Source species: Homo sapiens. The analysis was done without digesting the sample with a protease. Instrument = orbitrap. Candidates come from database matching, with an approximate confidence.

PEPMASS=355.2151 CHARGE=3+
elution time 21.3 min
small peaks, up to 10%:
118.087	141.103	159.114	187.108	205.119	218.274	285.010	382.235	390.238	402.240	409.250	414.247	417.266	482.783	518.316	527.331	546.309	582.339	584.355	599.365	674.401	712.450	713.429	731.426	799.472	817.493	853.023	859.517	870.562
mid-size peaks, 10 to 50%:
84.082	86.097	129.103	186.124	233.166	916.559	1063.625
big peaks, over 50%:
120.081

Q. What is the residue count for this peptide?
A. Residue count: 9.

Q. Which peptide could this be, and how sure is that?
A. FIREKGKSV, 0.99

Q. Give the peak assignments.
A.
immonium K-NH3 84.082
immonium L/I 86.097
y1 118.087
immonium F 120.081
internal-KG 186.124
y2-H2O 187.108
y2 205.119
a2 233.166
y4 390.238
y7^2+ 402.240
internal-REK 414.247
b3 417.266
internal-IREK 527.331
b4 546.309
b5 674.401
b6 731.426
b7 859.517
y8 916.559
prec 1063.625

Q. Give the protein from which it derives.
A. DNA mismatch repair protein Msh6 (MSH6, P52701), residues 119 to 127.

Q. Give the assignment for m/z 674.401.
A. The peak at m/z 674.401 is the ion b5, which here means the first 5 residues (FIREK), charge 1+.